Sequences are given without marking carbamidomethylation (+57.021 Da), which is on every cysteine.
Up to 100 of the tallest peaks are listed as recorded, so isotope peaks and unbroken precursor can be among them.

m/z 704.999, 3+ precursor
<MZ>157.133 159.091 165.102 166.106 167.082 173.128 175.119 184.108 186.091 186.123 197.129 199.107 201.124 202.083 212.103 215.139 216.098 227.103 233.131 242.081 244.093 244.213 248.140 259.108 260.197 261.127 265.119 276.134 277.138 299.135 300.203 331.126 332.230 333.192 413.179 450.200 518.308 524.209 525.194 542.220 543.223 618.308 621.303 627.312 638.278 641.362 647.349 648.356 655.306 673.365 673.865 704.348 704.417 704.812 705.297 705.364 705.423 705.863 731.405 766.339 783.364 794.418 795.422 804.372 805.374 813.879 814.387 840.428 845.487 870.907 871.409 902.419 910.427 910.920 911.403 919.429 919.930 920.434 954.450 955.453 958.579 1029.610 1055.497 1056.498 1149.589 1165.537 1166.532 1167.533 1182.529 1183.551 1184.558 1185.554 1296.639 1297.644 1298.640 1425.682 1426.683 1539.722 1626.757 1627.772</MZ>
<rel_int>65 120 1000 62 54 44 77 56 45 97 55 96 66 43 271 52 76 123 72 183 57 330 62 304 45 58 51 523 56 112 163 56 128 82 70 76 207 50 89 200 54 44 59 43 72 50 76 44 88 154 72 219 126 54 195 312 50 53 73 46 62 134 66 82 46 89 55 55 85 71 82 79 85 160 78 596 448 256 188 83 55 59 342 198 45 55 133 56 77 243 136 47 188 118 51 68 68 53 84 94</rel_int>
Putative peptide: FQPNSNELQTCFEWGKK
P(correct): 99%
Modified residues: only the fixed ones; Theoretical neutral mass: 2111.9735 Da; Share of listed intensity explained: 52%; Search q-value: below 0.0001; Source protein: Type A flavoprotein, putative (EHI_096710, B1N2F9); Taxon: Entamoeba histolytica; Precursor neutral mass: 2111.975 Da
Ion assignments: 159.091 immonium W, 248.140 a2, 259.108 b2-NH3, 276.134 b2, 277.138 b2 iso1, 299.135 int PNS, 331.126 int SNE, 332.230 y3, 413.179 int PNSN, 518.308 y4, 542.220 int PNSNE, 543.223 int PNSNE iso1, 647.349 y5, 648.356 y5 iso1, 655.306 int PNSNEL, 794.418 y6, 795.422 y6 iso1, 813.879 y13^2+, 814.387 y13^2+ iso1, 870.907 y14^2+, 871.409 y14^2+ iso1, 910.427 y15-H2O^2+, 910.920 y15-NH3^2+, 919.429 y15^2+, 919.930 y15^2+ iso1, 920.434 y15^2+ iso2, 954.450 y7, 955.453 y7 iso1, 1055.497 y8, 1056.498 y8 iso1, 1165.537 y9-H2O, 1166.532 y9-NH3, 1167.533 y9-NH3 iso1, 1183.551 y9, 1184.558 y9 iso1, 1185.554 y9 iso2, 1296.639 y10, 1297.644 y10 iso1, 1298.640 y10 iso2, 1425.682 y11, 1426.683 y11 iso1, 1539.722 y12, 1626.757 y13, 1627.772 y13 iso1

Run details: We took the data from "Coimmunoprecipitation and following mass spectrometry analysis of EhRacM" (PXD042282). Origin (species): Entamoeba histolytica HM-1:IMSS. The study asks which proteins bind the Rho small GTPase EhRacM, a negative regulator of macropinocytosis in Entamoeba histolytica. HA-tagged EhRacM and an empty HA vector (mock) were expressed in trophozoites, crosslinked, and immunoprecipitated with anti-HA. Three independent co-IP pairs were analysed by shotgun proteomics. Digestion of the proteins employed trypsin. Instrument used: Orbitrap Fusion Lumos.